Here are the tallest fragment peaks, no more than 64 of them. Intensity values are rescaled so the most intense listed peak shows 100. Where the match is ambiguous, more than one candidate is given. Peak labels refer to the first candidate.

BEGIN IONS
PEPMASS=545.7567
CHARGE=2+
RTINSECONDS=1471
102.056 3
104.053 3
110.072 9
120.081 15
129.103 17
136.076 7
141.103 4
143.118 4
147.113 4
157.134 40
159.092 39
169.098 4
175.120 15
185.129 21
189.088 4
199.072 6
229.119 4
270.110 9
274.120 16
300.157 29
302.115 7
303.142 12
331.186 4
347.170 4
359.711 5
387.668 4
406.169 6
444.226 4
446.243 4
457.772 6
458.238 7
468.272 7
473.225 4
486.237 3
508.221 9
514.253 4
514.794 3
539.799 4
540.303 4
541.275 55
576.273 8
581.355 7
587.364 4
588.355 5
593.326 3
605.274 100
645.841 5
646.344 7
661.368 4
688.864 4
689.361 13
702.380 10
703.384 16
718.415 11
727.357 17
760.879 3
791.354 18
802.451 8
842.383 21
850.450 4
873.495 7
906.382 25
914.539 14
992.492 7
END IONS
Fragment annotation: 175.120 = y1 +R, 508.221 = y4 +GM(ox)E, 605.274 = y5 +P, 303.142 = y5^2, 791.354 = y6 +W, 906.382 = y7 +D, 185.129 = b2 +AL, 300.157 = b3 +D, 486.237 = b4 +W, 444.226 = y4-CH4SO, 541.275 = y5-CH4SO, 727.357 = y6-CH4SO, 387.668 = y6-NH3^2, 842.383 = y7-CH4SO, 157.134 = a2, 458.238 = a4, 229.119 = int. LD, 274.120 = int. DW-CO, 302.115 = int. DW, 102.056 = imm(E), 104.053 = imm(M), 159.092 = imm(W)
Rank 1: ALDWPGM(ox)ER, high
PTMs: oxidation on M7
Elemental formula: C47H71N13O15S
Calculated mass: 1089.4913 Da
Explained intensity: 62%
Bonds covered: 5 of 8
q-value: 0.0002
From protein: Phosphomethylpyrimidine synthase (thiC, Q72C73)
Position in protein: 380-388
Species: Nitratidesulfovibrio vulgaris
Residues the ladder does not order: A1-L2, G6-E8

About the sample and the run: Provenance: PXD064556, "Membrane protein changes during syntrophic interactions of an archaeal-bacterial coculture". The study's record names Nitratidesulfovibrio vulgaris str. Hildenborough and Methanococcus maripaludis S2. Recorded for this sample: material: whole cells; medium: CCMA medium, anaerobic, 37 °C; time: stationary phase. Digestion protease: trypsin. Fragmentation: HCD; instrument: Orbitrap Exploris 480.